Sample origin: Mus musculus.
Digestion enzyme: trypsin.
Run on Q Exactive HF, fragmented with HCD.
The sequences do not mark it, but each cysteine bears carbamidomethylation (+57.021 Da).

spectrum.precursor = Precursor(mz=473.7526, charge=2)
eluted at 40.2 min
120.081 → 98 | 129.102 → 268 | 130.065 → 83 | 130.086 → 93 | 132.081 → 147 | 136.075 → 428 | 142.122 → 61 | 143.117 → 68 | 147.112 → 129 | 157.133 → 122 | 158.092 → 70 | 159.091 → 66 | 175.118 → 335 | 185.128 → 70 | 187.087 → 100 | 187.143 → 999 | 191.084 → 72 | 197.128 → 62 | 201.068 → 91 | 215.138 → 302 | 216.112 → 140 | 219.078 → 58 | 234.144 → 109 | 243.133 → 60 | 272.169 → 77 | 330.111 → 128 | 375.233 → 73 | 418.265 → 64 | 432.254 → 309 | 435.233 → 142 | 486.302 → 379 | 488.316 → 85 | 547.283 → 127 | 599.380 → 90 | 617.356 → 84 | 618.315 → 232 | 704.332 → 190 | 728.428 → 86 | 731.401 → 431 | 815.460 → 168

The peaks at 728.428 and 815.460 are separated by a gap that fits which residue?
The peaks are 87.032 apart, matching serine (S) with residue mass 87.032.

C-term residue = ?
Arginine (R).

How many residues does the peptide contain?
The peptide has 8 residues.

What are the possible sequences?
MSEIPLTR - 99%

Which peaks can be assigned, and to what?
m/z 486.302: y4
m/z 175.118: y1
m/z 815.460: y7
m/z 330.111: b3-H2O
m/z 201.068: b2-H2O
m/z 599.380: y5
m/z 728.428: y6
m/z 191.084: a2
m/z 158.092: y1-NH3
m/z 219.078: b2